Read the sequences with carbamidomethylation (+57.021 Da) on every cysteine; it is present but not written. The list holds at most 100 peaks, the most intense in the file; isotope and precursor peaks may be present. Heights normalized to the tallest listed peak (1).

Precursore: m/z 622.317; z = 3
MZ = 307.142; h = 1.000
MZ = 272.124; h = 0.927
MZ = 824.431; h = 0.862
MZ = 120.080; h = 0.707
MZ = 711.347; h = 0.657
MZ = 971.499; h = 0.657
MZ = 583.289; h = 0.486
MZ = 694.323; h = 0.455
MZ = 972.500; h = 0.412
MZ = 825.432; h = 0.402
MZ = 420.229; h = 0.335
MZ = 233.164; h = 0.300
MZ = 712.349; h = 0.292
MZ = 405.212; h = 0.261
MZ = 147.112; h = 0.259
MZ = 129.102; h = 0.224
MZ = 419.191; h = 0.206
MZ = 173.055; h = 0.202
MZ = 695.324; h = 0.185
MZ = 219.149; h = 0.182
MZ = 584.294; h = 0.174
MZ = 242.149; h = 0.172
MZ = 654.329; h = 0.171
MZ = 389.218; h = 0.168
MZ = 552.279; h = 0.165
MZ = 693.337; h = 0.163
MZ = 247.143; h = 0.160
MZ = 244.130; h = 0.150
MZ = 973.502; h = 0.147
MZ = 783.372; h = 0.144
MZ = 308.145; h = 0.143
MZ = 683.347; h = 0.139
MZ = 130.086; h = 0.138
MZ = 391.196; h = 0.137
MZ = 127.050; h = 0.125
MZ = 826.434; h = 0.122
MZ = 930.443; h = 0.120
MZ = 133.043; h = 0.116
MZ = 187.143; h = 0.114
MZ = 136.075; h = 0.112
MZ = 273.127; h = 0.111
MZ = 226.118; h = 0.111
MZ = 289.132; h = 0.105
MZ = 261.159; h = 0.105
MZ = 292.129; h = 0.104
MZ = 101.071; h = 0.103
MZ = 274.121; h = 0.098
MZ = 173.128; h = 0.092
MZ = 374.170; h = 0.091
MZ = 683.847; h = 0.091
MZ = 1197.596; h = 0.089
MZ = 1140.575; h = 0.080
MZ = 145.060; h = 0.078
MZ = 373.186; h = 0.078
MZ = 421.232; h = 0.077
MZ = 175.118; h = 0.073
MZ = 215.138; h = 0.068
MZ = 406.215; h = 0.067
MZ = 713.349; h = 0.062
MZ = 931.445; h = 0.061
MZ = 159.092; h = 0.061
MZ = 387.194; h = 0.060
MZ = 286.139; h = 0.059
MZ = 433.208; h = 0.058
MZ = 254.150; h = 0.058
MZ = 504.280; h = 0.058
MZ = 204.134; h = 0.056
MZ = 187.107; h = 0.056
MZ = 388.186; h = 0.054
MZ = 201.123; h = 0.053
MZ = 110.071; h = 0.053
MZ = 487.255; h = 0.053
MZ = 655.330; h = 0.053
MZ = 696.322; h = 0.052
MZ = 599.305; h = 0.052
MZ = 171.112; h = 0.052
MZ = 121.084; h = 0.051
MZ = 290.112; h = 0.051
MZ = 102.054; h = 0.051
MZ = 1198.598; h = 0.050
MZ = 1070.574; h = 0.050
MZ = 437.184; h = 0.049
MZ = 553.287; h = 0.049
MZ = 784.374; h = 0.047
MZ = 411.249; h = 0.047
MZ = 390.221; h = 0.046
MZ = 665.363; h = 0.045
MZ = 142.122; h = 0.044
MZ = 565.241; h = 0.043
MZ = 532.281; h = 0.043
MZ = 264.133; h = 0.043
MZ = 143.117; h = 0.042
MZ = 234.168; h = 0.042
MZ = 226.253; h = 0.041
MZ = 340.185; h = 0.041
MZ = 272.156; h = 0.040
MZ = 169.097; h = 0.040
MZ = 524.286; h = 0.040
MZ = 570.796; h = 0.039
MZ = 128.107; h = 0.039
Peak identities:
imm(E) 102.05
imm(H) 110.07
imm(F) 120.08
imm(F) 13C 121.08
y1 175.12
a2 187.14
b2 215.14
b3-H2O 254.15
b3 272.16
y3 411.25
y10^2+ 570.80
y11^2+ 599.31
y6 654.33
y6 13C 655.33
y13^2+ 683.35
y13^2+ 13C 683.85
y7 783.37
y7 13C 784.37
y8 930.44
y8 13C 931.45
y10 1140.58
y11 1197.60
y11 13C 1198.60
Candidate peptides:
1) ITGLDPAGPLFEGADVHR: high, 90%
Modifications: none; Molecular formula: C83H129N23O26; Calculated mass: 1863.9479 Da; Share of listed intensity explained: 15%; Bond coverage: 10 of 17; Order not fixed by the main ion series: I1-T2, L4-D5, P6-A7, P9-L10, G13-D15, V16-H17
Another precursor seems to contribute: GDVFIQYICK [z=2] - y1 147.11, b2 173.06, b3 272.12, y2 307.14, b4 419.19, y3 420.23, y4 583.29, y5 711.35, y6 824.43, y7 971.50, y8 1070.57

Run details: Enzyme used for proteolysis: trypsin. Measurements were performed with Orbitrap Exploris 480 as the instrument.